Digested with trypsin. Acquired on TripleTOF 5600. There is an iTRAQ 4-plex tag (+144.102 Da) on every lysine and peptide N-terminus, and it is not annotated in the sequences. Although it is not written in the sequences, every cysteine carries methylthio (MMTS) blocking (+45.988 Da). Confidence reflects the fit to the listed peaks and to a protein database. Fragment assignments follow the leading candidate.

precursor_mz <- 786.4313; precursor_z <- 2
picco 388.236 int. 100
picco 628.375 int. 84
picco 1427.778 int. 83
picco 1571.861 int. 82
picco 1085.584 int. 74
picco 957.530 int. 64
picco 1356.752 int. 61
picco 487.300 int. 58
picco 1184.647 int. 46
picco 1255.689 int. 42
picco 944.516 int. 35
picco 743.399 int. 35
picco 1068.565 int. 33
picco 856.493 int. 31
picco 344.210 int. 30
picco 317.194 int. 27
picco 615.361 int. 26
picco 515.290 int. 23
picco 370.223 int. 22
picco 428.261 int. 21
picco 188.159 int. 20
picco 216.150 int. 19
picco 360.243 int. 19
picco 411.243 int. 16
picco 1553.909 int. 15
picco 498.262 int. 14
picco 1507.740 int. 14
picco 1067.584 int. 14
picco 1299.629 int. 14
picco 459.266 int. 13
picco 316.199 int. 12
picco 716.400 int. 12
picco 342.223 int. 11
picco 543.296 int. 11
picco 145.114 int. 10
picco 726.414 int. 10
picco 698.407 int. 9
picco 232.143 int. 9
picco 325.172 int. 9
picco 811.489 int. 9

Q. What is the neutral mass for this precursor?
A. That works out to 1570.848 Da: (m/z − 1.00728) × 2.

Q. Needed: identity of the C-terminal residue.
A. Arginine (R).

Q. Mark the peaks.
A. y(2) (232.143), y(4) (428.261), y(5) (515.290), y(6) (628.375), y(7) (743.399), y(8) (856.493), y(9) (957.530), y(10) (1085.584), y(10)^2 (543.296), y(11) (1184.647), y(12) (1255.689), y(13) (1356.752), b(1) (216.150), b(2) (317.194), b(3) (388.236), b(4) (487.300), b(5) (615.361), b(6) (716.400), b(8) (944.516), y(4)-NH3 (411.243), y(5)-NH3 (498.262), y(10)-H2O (1067.584), y(10)-NH3 (1068.565), b(3)-H2O (370.223), b(6)-H2O (698.407), b(7)-H2O (811.489), a(3) (360.243)

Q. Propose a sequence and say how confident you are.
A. ATAVQTLDISPVGR (confidence 99%)

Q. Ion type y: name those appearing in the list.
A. y2, y4, y5, y6, y7, y8, y9, y10, y11, y12 and y13.